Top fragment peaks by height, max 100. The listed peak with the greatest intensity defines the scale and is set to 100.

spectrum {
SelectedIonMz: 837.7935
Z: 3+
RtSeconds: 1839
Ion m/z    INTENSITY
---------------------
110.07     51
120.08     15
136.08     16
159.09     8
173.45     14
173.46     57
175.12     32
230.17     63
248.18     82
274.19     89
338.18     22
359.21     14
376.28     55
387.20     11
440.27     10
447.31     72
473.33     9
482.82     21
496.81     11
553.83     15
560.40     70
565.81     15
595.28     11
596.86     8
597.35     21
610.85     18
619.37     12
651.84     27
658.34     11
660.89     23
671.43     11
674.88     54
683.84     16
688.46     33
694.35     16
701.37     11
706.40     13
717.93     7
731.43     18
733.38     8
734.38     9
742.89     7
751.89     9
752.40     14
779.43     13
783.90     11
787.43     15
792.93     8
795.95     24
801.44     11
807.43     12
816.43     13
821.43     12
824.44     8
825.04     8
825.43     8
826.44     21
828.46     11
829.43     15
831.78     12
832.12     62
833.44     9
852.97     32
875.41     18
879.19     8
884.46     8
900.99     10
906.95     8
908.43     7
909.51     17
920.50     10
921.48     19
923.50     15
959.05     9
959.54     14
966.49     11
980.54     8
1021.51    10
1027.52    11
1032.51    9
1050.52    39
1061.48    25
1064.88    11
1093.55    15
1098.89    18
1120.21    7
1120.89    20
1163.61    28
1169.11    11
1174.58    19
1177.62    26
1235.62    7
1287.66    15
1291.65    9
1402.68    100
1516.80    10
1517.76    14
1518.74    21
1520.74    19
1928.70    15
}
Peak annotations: 175.12 (y1 +R), 338.18 (y2 +Y), 595.28 (y4 +QE), 694.35 (y5 +V), 807.43 (y6 +L), 921.48 (y7 +N), 1050.52 (y8 +E), 1163.61 (y9 +L), 1291.65 (y10 +Q), 359.21 (b1 +(tmt)-E), 440.27 (b3²⁺ +K(tmt)Y), 496.81 (b4²⁺ +I), 553.83 (b5²⁺ +N), 610.85 (b6²⁺ +N), 674.88 (b7²⁺ +Q), 731.43 (b8²⁺ +L), 795.95 (b9²⁺ +E), 852.97 (b10²⁺ +N), 909.51 (b11²⁺ +L), 959.05 (b12²⁺ +V), 1032.51 (y8-H2O), 787.43 (b9-NH3²⁺), 900.99 (b11-NH3²⁺), 831.78 (p-H2O³⁺), 832.12 (p-NH3³⁺), 136.08 (imm(Y)), 230.17 (whole tag), 959.54 (b12²⁺ M+1)
Interpretation: (tmt)-EK(tmt)YINNQLENLVQEYR (confident, 99%)
Modified residues: a TMT 6/10/11-plex tag on the N-terminus and a TMT 6/10/11-plex tag on K2
Molecular formula: C106[13C]8H181N27[15N]2O34
Mass error: +2.1 ppm
Share of listed intensity explained: 30%
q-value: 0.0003
Protein match: Intraflagellar transport protein 57 homolog (IFT57, Q9NWB7)
Protein's organism: Homo sapiens
Observed mass: 2510.359 Da
Order taken from the database: K2-Y3, Q13-E14

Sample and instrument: Sample from Homo sapiens. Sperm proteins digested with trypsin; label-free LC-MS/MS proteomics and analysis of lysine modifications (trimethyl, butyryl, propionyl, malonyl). The sample: material: sperm from semen; clinical group: normal. The digest was prepared with trypsin. Instrument: Orbitrap Fusion (fragmentation by HCD).